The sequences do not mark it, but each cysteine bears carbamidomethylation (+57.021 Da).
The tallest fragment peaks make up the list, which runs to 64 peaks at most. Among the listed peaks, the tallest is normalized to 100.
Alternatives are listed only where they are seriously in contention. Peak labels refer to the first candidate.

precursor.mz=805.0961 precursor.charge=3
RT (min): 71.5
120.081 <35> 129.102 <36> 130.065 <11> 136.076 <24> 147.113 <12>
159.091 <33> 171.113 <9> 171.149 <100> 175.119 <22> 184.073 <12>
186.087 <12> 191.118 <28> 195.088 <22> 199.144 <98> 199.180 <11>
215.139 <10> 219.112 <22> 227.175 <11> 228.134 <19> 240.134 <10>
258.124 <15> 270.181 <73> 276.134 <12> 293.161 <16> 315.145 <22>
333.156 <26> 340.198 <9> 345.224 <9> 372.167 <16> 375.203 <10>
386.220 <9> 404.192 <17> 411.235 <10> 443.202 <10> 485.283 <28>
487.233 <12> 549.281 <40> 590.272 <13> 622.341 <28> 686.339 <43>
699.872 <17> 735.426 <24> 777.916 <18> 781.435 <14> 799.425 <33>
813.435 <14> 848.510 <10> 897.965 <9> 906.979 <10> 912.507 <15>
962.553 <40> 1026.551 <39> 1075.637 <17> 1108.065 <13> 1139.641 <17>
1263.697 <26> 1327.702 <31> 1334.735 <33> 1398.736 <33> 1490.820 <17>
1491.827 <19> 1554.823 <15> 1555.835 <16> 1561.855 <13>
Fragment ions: y1 = 175.119 | y3 = 345.224 | y5 = 549.281 | y6 = 686.339 | y7 = 799.425 | y8 = 912.507 | y9 = 1026.551 | y10 = 1139.641 | y12 = 1327.702 | y13 = 1398.736 | y13^2 = 699.872 | y15 = 1554.823 | y15^2 = 777.916 | y16^2 = 813.435 | y21^2 = 1108.065 | b2 = 199.144 | b3 = 270.181 | y5-CH4SO = 485.283 | y6-CH4SO = 622.341 | y7-CH4SO = 735.426 | y8-CH4SO = 848.510 | y9-CH4SO = 962.553 | y10-CH4SO = 1075.637 | y12-CH4SO = 1263.697 | y13-CH4SO = 1334.735 | y15-CH4SO = 1490.820 | y16-CH4SO = 1561.855 | y16-CH4SO^2 = 781.435 | y17-NH3^2 = 897.965 | a2 = 171.149 | internal VA = 171.113 | internal GQ = 186.087 | internal AF-CO = 191.118 | internal HG = 195.088 | internal IL-CO = 199.180 | internal AF = 219.112 | internal IL = 227.175 | internal IN = 228.134 | internal WA = 258.124 | internal AFG = 276.134 | internal QW = 315.145 | internal FGQ = 333.156 | internal GQW = 372.167 | internal VAFG = 375.203 | internal AFGQ = 404.192 | internal GQWA = 443.202 | F immonium = 120.081 | W immonium = 159.091 | y15-CH4SO+i = 1491.827 | y15+i = 1555.835
Sequences that fit:
#1 VVAFGQWAGVAGMINILHGM(+15.99)GLR (very high, 99%)
PTMs: oxidation on M20
Monoisotopic mass: 2412.2559 Da
Mass error: +4.4 ppm
Bonds covered: 14 of 22
Taxon: Homo sapiens

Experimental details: The analysed material came from Homo sapiens. The sample: clinical group: histologically normal; time: fetal; material: testis; extract: basic reversed-phase peptide fractionation; method: basic reversed-phase fractionation, LTQ Orbitrap Elite; fraction: 05. The digestion used trypsin. Precursors were fragmented using HCD.